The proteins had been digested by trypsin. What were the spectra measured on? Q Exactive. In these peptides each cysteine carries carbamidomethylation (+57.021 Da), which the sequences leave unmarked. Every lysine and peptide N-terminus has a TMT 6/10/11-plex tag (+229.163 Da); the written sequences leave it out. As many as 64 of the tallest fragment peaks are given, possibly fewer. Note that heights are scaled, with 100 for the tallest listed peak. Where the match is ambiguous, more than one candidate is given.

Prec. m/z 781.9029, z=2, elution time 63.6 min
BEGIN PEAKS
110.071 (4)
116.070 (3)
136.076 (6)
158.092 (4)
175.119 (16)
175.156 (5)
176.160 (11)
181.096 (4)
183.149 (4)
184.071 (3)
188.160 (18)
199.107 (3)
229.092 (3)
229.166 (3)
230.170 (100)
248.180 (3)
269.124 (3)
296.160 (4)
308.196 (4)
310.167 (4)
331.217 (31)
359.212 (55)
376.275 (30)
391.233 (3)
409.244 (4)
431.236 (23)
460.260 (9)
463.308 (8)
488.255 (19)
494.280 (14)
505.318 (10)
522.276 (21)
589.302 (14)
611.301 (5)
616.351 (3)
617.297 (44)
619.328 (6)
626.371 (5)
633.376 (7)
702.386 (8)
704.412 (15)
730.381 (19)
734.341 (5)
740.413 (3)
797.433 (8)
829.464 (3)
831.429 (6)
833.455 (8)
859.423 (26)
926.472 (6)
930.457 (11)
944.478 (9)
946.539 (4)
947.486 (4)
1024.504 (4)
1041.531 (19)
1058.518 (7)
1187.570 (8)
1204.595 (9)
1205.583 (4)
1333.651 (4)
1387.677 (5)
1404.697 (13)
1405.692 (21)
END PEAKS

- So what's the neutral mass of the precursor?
  It is 1561.791 Da, since (m/z − 1.00728) × 2 gives that value.

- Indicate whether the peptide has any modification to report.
  Negative.

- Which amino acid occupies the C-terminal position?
  Arginine, R.

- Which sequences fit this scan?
  EYPPITSDQQR
Confidence: 99%
Other possibilities: n/a

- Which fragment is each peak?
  [(175.119, "y_1"), (431.236, "y_3"), (734.341, "y_6"), (944.478, "y_8"), (1041.531, "y_9"), (1204.595, "y_10"), (359.212, "b_1"), (522.276, "b_2"), (619.328, "b_3"), (829.464, "b_5"), (158.092, "y_1-NH3"), (926.472, "y_8-H2O"), (1024.504, "y_9-NH3"), (1187.570, "y_10-NH3"), (331.217, "a_1"), (494.280, "a_2"), (308.196, "int PPI"), (409.244, "int PPIT"), (611.301, "int PPITSD"), (136.076, "immonium Y"), (230.170, "tag ion")]

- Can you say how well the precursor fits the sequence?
  The theoretical value, m/z 781.9042, yields a relative error of -1.7 ppm.

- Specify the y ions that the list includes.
  y1, y3, y6, y8, y9 and y10.